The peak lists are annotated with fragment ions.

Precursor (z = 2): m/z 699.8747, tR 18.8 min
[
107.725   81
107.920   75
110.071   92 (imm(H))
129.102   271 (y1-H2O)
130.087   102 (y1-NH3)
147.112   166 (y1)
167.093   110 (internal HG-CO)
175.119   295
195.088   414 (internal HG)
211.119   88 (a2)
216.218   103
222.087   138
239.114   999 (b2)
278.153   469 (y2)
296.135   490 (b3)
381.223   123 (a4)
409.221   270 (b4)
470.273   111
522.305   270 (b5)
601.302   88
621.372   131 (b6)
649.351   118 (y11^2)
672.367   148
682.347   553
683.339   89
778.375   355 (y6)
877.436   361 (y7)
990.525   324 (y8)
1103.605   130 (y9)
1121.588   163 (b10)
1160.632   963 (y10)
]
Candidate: THGLLVKQEDMK, probability 99%
PTMs: none; Explained intensity: 79%; Cleavages seen: 8 of 11; Protein match: Alpha-2-macroglobulin (A2M, P01023); Position in protein: 510-521; Termini: one end was not made by the enzyme; Order not shown by the fragments: K7-D10

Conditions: The sample was obtained from Homo sapiens. Sample conditions: material: depleted plasma; treatment: adalimumab; clinical group: axial spondyloarthritis, non-responder. Digestion: trypsin. The spectra were recorded on Q Exactive HF.